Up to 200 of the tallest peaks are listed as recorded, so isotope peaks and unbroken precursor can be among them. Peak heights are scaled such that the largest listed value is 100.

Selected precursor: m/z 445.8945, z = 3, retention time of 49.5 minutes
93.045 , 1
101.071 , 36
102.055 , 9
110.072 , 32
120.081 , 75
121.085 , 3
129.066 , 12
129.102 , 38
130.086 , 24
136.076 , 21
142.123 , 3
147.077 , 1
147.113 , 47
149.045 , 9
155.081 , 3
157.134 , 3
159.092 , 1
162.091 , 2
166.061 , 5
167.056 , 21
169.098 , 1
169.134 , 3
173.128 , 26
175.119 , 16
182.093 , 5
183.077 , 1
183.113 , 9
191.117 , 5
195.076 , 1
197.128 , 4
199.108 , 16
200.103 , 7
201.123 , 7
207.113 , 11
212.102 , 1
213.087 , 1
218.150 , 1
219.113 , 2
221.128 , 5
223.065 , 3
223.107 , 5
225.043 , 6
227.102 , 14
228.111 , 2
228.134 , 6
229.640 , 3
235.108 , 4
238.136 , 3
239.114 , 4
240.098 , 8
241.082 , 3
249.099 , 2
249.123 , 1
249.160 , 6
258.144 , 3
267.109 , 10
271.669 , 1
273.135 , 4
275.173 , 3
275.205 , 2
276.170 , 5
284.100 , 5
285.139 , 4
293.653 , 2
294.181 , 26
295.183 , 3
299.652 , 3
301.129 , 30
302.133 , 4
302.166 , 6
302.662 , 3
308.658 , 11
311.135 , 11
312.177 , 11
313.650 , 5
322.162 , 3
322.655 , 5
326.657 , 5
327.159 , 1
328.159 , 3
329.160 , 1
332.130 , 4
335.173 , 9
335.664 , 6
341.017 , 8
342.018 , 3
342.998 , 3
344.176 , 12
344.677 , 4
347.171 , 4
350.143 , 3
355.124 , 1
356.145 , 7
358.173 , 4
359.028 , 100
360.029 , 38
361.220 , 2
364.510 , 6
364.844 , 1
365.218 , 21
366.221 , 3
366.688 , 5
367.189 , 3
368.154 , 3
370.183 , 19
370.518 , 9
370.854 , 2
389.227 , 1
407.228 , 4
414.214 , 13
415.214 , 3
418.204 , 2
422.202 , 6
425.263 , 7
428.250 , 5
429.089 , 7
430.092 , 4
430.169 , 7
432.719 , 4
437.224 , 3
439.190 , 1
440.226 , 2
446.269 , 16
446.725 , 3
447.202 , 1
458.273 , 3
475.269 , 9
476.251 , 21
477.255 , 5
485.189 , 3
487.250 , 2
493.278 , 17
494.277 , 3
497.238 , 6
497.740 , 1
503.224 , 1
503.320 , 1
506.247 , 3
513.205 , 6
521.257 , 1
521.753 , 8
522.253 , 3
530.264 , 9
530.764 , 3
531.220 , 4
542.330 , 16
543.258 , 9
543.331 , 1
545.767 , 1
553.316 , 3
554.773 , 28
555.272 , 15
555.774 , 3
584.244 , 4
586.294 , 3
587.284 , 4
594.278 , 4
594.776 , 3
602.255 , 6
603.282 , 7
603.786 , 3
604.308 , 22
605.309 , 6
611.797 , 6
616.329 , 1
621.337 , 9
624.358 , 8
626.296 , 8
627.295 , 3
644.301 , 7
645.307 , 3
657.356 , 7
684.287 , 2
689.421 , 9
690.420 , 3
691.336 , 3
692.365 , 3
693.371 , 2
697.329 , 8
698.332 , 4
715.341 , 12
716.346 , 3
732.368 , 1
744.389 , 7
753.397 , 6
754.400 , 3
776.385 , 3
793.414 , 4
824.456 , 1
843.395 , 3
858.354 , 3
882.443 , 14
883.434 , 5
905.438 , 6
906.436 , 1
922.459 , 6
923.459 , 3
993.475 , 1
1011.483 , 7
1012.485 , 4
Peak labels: 101.071 imm(Q); 102.055 imm(E); 110.072 imm(H); 120.081 imm(F); 121.085 imm(F) isotope; 129.102 y1-18; 130.086 y1-17; 136.076 imm(Y); 147.113 y1; 183.113 y3^2+; 249.160 a2; 276.170 y2-18; 294.181 y2; 295.183 y2 isotope; 302.133 ETA internal; 302.662 y5-17^2+; 313.650 b5-18^2+; 322.655 b5^2+; 328.159 AQQ internal; 347.171 QAF internal; 350.143 HET-18 internal; 358.173 b6^2+; 365.218 y3; 366.221 y3 isotope; 368.154 HET internal; 414.214 b3; 415.214 b3 isotope; 422.202 b7^2+; 430.169 YHE internal; 439.190 HETA internal; 475.269 y4-18; 476.251 y4-17; 477.255 y4-17 isotope; 493.278 y4; 494.277 y4 isotope; 521.257 y9-18^2+; 521.753 b9^2+; 522.253 b9^2+ isotope; 530.264 y9^2+; 530.764 y9^2+ isotope; 531.220 YHET internal; 543.258 b4; 603.282 y10-17^2+; 603.786 y10-17^2+ isotope; 604.308 y5-17; 605.309 y5-17 isotope; 611.797 y10^2+; 621.337 y5; 626.296 b5-18; 627.295 b5-18 isotope; 644.301 b5; 645.307 b5 isotope; 692.365 y6; 693.371 y6 isotope; 697.329 b6-18; 698.332 b6-18 isotope; 715.341 b6; 716.346 b6 isotope; 776.385 y7-17; 793.414 y7; 843.395 b7; 905.438 y8-17; 906.436 y8-17 isotope; 922.459 y8; 923.459 y8 isotope
Hits:
1) LYHETAQQAFK | 0.99
Theoretical neutral mass: 1334.6619 Da
Explained intensity: 43%
Bonds covered: 10 of 10
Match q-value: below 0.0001
Taxon: Nematostella vectensis
Measured neutral mass: 1334.662 Da

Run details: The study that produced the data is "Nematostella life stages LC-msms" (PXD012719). The sample derives from Nematostella vectensis. Digestion protease: trypsin. The mass spectrometer used was Q Exactive, with HCD as the fragmentation method.